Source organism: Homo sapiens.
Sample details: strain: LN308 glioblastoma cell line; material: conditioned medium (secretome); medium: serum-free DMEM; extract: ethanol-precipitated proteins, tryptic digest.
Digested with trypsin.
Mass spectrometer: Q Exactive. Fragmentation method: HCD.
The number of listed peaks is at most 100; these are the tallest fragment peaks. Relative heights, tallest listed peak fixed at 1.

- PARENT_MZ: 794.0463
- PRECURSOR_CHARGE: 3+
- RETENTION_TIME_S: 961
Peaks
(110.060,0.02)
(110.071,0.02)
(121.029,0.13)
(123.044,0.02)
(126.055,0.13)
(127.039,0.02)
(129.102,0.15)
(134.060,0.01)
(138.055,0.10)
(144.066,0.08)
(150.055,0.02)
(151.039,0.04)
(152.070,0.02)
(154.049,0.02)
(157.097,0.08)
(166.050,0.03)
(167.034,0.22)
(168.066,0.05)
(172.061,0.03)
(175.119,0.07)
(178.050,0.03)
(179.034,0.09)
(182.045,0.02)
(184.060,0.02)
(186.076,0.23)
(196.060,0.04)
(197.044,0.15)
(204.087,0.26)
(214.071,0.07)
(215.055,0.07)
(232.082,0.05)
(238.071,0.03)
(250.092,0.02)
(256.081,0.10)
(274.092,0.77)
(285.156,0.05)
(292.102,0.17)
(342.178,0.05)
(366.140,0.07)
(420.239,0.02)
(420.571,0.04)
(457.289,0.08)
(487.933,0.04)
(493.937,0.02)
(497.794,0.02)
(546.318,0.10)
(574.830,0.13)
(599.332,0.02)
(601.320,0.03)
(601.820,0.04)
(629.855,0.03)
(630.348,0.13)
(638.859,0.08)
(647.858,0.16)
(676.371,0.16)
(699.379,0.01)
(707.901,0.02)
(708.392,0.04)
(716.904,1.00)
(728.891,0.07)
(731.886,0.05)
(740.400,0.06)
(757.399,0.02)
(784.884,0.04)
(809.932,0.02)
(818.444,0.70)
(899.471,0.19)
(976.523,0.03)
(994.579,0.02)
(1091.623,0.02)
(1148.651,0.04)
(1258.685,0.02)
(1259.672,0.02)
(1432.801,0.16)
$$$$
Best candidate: GVQGPPGPT[+947.3230]GKPGKR
Confidence: 0.90
Alternative assignments: nothing close
Elemental formula: C98H162N24O44
Precursor error: -0.3 ppm
Matched intensity: 65%
Protein: Collagen alpha-1(XI) chain (COL11A1, P12107)
Residues: 565-579
Species: Homo sapiens
Precursor neutral mass: 2379.117 Da
Residues the ladder does not order: G1-V2, P6-K11, P12-K14
Peak assignments: 716.904 [Y0++] | 274.092 [ox NeuAc-H2O] | 818.444 [Y1++] | 204.087 [ox HexNAc] | 186.076 [ox HexNAc-H2O] | 292.102 [ox NeuAc] | 1432.801 [Y0] | 129.102 [a2] | 574.830 [y12++] | 630.348 [y13-NH3++] | 138.055 [ox HexNAc fragment] | 546.318 [y11++] | 457.289 [y4] | 157.097 [b2] | 144.066 [ox HexNAc fragment] | 638.859 [y13++] | 175.119 [y1] | 366.140 [ox HexHexNAc] | 342.178 [b4] | 285.156 [b3] | 168.066 [ox HexNAc-2H2O] | 1148.651 [y12] | 629.855 [b14++] | 976.523 [b11] | 994.579 [y10] | 1258.685 [b14] | 497.794 [y10++] | 1091.623 [y11] | 1259.672 [y13-NH3]